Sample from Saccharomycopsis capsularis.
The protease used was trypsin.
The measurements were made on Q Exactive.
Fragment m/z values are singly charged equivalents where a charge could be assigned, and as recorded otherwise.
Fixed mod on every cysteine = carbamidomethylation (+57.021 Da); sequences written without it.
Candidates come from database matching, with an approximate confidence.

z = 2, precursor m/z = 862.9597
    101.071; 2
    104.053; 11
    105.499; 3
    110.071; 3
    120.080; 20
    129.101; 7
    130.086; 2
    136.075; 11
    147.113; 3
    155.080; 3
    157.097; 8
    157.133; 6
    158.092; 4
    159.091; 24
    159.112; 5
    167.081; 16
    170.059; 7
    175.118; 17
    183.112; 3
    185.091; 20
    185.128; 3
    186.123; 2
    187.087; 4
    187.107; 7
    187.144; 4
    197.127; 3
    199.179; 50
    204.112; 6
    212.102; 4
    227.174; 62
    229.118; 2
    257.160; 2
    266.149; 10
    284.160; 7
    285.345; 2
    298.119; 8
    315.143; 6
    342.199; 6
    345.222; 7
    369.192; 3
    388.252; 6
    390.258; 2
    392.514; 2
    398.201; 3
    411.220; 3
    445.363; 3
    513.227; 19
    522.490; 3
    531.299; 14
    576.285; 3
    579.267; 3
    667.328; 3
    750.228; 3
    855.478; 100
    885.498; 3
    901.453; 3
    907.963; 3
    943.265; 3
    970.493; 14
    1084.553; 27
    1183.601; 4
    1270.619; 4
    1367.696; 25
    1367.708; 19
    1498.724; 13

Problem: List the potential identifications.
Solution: LLMPSVNDPNIWAVR
Conf.: very strong

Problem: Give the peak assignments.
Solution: M immonium 104.053 | int PS-CO 157.097 | y1-NH3 158.092 | W immonium 159.091 | int SV-CO 159.112 | int PS-H2O 167.081 | y1 175.118 | int PS 185.091 | int SV 187.107 | a2 199.179 | int PN 212.102 | b2 227.174 | y2-NH3 257.160 | int PSV-H2O 266.149 | int PSV 284.160 | y3 345.222 | int PSVN 398.201 | int PSVND 513.227 | y4 531.299 | y7 855.478 | y8 970.493 | y9 1084.553 | y10 1183.601 | y12 1367.708 | y13 1498.724